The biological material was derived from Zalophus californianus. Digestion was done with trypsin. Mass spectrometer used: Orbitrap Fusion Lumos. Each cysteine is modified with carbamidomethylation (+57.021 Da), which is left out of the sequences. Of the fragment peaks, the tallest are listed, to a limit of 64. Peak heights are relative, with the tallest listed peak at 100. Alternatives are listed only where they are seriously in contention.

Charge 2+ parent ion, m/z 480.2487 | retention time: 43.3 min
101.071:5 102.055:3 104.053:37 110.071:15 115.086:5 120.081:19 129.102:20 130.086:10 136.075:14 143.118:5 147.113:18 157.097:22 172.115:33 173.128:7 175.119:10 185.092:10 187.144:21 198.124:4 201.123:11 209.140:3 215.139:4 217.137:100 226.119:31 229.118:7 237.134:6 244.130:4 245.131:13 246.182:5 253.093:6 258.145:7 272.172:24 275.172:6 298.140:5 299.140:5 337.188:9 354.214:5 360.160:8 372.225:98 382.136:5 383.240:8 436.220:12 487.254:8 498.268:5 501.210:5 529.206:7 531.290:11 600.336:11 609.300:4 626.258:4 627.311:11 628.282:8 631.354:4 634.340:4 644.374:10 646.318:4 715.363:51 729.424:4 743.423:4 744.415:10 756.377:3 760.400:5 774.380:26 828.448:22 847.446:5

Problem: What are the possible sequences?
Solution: MLDLDPQK
P(correct): 99%

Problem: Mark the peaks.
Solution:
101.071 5 imm Q
102.055 3 none
104.053 37 imm M
110.071 15 none
115.086 5 none
120.081 19 none
129.102 20 y1-H2O
130.086 10 y1-NH3
136.075 14 none
143.118 5 none
147.113 18 y1
157.097 22 none
172.115 33 none
173.128 7 none
175.119 10 none
185.092 10 none
187.144 21 none
198.124 4 PQ-CO internal
201.123 11 LD-CO internal
209.140 3 none
215.139 4 none
217.137 100 a2
226.119 31 PQ internal
229.118 7 LD internal
237.134 6 none
244.130 4 y4++
245.131 13 b2
246.182 5 none
253.093 6 none
258.145 7 y2-NH3
272.172 24 none
275.172 6 y2
298.140 5 none
299.140 5 none
337.188 9 none
354.214 5 y3-H2O
360.160 8 b3
372.225 98 y3
382.136 5 none
383.240 8 none
436.220 12 none
487.254 8 y4
498.268 5 none
501.210 5 none
529.206 7 none
531.290 11 none
600.336 11 y5
609.300 4 none
626.258 4 none
627.311 11 none
628.282 8 none
631.354 4 none
634.340 4 none
644.374 10 none
646.318 4 none
715.363 51 y6
729.424 4 none
743.423 4 none
744.415 10 none
756.377 3 none
760.400 5 none
774.380 26 none
828.448 22 y7
847.446 5 none

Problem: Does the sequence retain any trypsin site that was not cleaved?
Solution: None present.

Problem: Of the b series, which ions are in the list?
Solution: b2 and b3.